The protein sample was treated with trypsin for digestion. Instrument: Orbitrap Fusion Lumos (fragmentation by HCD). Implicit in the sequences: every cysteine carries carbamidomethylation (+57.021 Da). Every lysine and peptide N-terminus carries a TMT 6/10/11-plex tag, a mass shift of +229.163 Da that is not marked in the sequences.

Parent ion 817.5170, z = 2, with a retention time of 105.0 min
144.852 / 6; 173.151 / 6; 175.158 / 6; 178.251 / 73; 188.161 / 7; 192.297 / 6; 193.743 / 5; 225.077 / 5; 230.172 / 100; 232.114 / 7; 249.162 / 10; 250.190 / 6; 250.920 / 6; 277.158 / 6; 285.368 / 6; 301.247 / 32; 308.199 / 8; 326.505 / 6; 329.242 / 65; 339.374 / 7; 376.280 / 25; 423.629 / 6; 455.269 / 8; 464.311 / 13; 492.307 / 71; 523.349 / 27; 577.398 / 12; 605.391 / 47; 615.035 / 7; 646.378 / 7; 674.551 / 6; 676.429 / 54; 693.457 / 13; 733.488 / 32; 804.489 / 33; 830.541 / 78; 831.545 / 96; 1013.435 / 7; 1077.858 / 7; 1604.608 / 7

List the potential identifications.
VYIAQPPLFK
Confidence: very high

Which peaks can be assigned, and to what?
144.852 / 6 [?]; 173.151 / 6 [?]; 175.158 / 6 [?]; 178.251 / 73 [?]; 188.161 / 7 [?]; 192.297 / 6 [?]; 193.743 / 5 [?]; 225.077 / 5 [?]; 230.172 / 100 [tag ion]; 232.114 / 7 [?]; 249.162 / 10 [YI-CO internal]; 250.190 / 6 [?]; 250.920 / 6 [?]; 277.158 / 6 [YI internal]; 285.368 / 6 [?]; 301.247 / 32 [a_1]; 308.199 / 8 [PPL internal]; 326.505 / 6 [?]; 329.242 / 65 [b_1]; 339.374 / 7 [?]; 376.280 / 25 [y_1]; 423.629 / 6 [?]; 455.269 / 8 [PPLF internal]; 464.311 / 13 [a_2]; 492.307 / 71 [b_2]; 523.349 / 27 [y_2]; 577.398 / 12 [a_3]; 605.391 / 47 [b_3]; 615.035 / 7 [?]; 646.378 / 7 [?]; 674.551 / 6 [?]; 676.429 / 54 [b_4]; 693.457 / 13 [?]; 733.488 / 32 [y_4]; 804.489 / 33 [b_5]; 830.541 / 78 [y_5]; 831.545 / 96 [?]; 1013.435 / 7 [?]; 1077.858 / 7 [?]; 1604.608 / 7 [?]